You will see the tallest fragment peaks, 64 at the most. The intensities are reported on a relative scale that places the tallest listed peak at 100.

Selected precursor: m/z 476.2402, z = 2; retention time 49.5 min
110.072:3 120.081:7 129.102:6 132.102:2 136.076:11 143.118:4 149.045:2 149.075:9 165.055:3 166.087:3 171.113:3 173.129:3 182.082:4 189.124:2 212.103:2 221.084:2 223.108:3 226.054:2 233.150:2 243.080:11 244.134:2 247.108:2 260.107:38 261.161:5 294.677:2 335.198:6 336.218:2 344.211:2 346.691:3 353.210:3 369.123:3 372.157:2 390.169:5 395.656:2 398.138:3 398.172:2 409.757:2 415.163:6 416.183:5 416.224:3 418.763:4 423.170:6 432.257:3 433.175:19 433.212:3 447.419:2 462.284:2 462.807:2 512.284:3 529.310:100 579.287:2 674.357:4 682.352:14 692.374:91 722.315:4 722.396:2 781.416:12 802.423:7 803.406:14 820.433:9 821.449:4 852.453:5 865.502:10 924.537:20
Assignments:
132.102 → y1 +L
432.257 → y4 +GRS
529.310 → y5 +P
692.374 → y6 +Y
346.691 → y6 2+
820.433 → y7 +Q
260.107 → b2 +MQ
423.170 → b3 +Y
512.284 → y5-NH3
674.357 → y6-H2O
802.423 → y7-H2O
803.406 → y7-NH3
243.080 → b2-NH3
136.076 → imm(Y)
Proposed peptides:
* MQYPGRSL	secure
Chemical formula: C41H66N12O12S
Precursor mass error: +1.5 ppm
Intensity explained: 58%
Backbone bonds with an ion: 5 of 7
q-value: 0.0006
Taxon: Homo sapiens
Order not fixed by the main ion series: G5-S7

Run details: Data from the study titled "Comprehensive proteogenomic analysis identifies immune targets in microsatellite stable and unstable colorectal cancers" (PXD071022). The sample is from Homo sapiens. No protease was added before measurement. Spectra were acquired on Orbitrap Ascend.